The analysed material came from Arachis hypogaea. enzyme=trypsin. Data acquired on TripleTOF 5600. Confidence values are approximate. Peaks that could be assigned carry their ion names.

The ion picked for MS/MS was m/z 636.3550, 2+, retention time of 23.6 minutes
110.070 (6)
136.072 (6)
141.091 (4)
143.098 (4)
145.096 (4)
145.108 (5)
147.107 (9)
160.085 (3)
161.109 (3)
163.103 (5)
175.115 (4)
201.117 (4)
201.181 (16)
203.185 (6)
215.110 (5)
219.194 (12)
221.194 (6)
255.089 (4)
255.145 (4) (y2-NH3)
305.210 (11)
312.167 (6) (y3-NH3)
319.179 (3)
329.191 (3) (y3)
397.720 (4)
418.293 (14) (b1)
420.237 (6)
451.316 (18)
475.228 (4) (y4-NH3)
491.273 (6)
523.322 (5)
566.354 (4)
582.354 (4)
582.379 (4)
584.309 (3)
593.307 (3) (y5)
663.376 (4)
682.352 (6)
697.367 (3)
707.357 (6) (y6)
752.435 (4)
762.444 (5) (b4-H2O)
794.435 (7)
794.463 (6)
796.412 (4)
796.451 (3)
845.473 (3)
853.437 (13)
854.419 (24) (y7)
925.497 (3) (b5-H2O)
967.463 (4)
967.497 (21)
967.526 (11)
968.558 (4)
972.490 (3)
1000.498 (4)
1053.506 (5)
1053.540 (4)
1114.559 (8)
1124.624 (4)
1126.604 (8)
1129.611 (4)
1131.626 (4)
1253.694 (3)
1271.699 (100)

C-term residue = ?
Arginine, i.e. R.

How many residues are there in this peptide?
It contains 8 residues.

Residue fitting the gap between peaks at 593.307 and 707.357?
The gap comes to 114.050. The residue that fits is asparagine (N), residue mass 114.043.

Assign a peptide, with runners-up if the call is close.
(+304.21)-IFNTYGPR
Match confidence: confident

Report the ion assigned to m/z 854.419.
That's y7 at m/z 854.419, in other words the last 7 residues (FNTYGPR), charge 1+.

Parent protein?
UDP-glucuronate decarboxylase (Ahy_B03g068404, A0A445A9Z7), residues 961 to 968; it is shared, with other genes numbering 10.

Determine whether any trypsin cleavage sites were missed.
No.

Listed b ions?
b1.